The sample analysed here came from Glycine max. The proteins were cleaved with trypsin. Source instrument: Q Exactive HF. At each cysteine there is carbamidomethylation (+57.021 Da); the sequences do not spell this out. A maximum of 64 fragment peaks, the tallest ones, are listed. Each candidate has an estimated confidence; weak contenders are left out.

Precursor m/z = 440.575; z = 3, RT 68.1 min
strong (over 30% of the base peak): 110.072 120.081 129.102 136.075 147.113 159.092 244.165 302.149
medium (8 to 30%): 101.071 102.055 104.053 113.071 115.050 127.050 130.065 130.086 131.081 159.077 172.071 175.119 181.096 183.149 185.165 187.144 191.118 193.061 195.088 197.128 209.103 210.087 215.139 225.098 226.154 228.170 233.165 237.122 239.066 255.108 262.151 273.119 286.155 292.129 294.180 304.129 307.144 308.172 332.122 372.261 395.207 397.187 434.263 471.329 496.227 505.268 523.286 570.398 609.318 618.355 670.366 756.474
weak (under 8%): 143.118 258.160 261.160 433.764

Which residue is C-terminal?
It is lysine (K).

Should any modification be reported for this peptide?
No, there is none to report.

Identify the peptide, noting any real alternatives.
#1 NGTYQWVVKPK (99%)

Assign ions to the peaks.
101.07 (Q immonium), 129.10 (y1-H2O), 130.09 (y1-NH3), 136.08 (Y immonium), 147.11 (y1), 159.09 (W immonium), 172.07 (b2), 226.15 (y2-H2O), 244.17 (y2), 255.11 (b3-H2O), 273.12 (b3), 372.26 (y3), 434.26 (y7-NH3++), 471.33 (y4), 570.40 (y5), 756.47 (y6)